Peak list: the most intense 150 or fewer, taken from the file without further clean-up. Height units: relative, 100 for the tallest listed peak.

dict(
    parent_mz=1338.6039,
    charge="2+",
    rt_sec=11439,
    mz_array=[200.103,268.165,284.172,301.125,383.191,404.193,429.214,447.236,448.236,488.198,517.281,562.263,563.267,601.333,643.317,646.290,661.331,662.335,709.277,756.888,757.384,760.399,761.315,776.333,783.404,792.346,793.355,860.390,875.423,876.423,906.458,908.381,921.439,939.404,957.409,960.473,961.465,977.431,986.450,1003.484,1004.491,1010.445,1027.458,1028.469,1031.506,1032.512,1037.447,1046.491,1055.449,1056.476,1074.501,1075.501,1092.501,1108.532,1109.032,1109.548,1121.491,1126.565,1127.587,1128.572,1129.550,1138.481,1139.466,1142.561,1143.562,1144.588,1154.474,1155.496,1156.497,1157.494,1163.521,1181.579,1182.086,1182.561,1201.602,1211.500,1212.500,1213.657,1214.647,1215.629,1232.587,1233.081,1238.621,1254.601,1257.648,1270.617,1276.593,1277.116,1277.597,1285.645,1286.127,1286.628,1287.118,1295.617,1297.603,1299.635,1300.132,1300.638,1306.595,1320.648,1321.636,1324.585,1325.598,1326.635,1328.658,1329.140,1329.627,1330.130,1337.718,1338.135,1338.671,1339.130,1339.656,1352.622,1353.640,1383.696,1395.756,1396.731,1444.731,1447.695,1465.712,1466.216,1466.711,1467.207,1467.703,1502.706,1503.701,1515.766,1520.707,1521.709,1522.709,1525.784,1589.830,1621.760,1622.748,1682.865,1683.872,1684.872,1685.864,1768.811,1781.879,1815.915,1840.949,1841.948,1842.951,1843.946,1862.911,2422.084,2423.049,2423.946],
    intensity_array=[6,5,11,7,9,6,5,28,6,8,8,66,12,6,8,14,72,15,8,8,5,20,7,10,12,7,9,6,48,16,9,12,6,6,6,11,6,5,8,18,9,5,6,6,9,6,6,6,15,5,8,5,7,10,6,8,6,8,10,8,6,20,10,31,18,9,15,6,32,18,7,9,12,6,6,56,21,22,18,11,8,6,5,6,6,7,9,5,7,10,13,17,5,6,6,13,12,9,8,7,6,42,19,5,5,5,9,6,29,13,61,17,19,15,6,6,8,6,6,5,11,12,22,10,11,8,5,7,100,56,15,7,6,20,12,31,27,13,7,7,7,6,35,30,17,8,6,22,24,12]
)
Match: AQFGIEM[Oxidation]DFTPVIGC[Trioxidation]QDVVDYHK, probability 90%
PTMs: oxidation on M7 and trioxidation on C15; Elemental formula: C117H174N28O40S2; Error: +1.8 ppm; Matched intensity: 46%; Observed mass: 2675.193 Da
Fragment matches: b2 200.103, y2 284.172, b4 404.193, y3 447.236, y3 M+1 448.236, b5 517.281, y4 562.263, y4 M+1 563.267, y5-H2O 643.317, internal-PVIGC[Trioxidation]Q 646.290, y5 661.331, y5 M+1 662.335, y6 760.399, b7-NH3 776.333, b7 793.355, y7 875.423, y7 M+1 876.423, b8 908.381, y8-NH3 986.450, y8 1003.484, y8 M+1 1004.491, a9 1027.458, a9 M+1 1028.469, b9-H2O 1037.447, b9 1055.449, b10-CH4SO 1092.501, b10-H2O 1138.481, b10-NH3 1139.466, y9 1154.474, b10 1156.497, b10 M+1 1157.494, y10 1211.500, y10 M+1 1212.500, p-CH4SO 2+ 1306.595, y11 1324.585, y11 M+1 1325.598, b12 1352.622, b13-H2O 1447.695, b13 1465.712, y13-H2O 1502.706, y13-H2O M+1 1503.701, y13 1520.707, y13 M+1 1521.709, y13 M+2 1522.709, y14 1621.760, y15 1768.811

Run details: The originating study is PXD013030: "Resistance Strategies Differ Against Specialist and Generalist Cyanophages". Experimental condition: organism: Synechococcus; treatment: cyanophage infection. Enzyme used for proteolysis: trypsin. The measurements used Q Exactive as the mass spectrometer and HCD for fragmentation.